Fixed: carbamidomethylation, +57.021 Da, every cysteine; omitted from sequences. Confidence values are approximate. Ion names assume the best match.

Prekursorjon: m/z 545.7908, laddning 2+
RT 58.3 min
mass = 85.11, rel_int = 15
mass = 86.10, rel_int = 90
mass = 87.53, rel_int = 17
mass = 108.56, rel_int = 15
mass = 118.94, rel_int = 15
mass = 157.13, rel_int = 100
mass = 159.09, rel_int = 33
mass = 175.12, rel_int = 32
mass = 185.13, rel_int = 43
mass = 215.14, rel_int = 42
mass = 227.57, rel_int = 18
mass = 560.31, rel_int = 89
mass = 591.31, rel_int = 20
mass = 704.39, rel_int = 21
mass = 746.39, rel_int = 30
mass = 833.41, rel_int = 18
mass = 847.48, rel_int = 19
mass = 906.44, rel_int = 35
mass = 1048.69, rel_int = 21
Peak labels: 175.12 [y1+], 591.31 [y5+], 704.39 [y6+], 185.13 [b2+], 157.13 [a2+], 86.10 [immonium L/I]
Assignment: ALSDLSELSR, 0.90
Elemental formula: C45H79N13O18
Bond coverage: 4 of 9
Measured neutral mass: 1089.567 Da
Order not shown by the fragments: A1-L2, S3-D4, S6-S9

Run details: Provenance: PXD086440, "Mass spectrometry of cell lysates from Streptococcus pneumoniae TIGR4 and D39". Organisms in this study: Streptococcus pneumoniae TIGR4 and Streptococcus pneumoniae D39. For digestion, trypsin was used. MS instrument: Q Exactive HF.